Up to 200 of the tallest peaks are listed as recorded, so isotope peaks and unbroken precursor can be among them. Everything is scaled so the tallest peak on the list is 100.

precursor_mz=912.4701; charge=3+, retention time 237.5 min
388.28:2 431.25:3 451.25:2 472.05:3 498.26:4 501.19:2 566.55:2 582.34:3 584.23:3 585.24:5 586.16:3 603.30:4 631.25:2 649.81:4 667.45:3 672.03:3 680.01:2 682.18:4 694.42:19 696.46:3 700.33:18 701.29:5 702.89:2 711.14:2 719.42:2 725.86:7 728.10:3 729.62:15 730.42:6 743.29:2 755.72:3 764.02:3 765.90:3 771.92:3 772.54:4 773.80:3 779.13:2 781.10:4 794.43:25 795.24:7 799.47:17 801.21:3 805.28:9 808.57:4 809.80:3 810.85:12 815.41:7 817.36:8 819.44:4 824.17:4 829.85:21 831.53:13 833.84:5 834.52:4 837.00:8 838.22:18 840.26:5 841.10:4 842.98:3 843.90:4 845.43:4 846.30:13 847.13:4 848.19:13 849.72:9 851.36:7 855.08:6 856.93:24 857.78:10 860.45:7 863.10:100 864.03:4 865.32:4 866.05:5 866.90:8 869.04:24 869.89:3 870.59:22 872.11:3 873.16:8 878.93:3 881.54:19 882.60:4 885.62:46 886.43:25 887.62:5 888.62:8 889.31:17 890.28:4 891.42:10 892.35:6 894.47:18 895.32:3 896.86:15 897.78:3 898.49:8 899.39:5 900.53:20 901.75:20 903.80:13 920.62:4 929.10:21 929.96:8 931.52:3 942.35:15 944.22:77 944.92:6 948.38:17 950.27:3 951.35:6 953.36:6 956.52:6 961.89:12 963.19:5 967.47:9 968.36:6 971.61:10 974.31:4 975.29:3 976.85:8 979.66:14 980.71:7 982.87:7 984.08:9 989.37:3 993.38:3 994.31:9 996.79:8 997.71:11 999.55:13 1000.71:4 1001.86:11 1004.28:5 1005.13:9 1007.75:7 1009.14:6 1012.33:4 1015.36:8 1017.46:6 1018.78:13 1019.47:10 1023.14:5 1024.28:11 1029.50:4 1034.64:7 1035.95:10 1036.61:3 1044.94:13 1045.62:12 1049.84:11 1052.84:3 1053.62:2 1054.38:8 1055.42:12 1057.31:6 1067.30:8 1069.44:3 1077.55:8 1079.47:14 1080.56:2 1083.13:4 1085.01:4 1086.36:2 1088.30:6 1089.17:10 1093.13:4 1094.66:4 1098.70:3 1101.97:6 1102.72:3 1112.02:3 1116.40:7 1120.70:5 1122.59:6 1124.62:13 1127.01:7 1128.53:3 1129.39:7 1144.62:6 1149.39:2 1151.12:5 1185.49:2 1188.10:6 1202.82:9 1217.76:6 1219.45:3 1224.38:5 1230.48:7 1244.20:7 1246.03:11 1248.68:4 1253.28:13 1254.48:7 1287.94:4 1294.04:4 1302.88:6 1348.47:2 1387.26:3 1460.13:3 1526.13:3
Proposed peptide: (+229.16)-TGPAATTLSDTAAAESLVDSSEVTVI (tentative)
Observed mass: 2734.388 Da
Assignments: y4+ at 431.25 | b13++ at 694.42 | b15++ at 794.43 | b16++ at 838.22 | b17-H2O++ at 885.62 | b17++ at 894.47 | b8+ at 942.35 | b18++ at 944.22 | y9+ at 948.38 | b9+ at 1029.50 | b20-H2O++ at 1035.95 | b20++ at 1044.94 | b21-H2O++ at 1079.47 | b23++ at 1202.82 | b24++ at 1253.28

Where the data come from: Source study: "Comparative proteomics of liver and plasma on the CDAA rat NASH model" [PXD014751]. Sample: Rattus norvegicus. The digestion used trypsin. Instrument: Orbitrap Fusion Lumos (fragmentation by CID). Expect fragment mass errors of up to 0.5 m/z.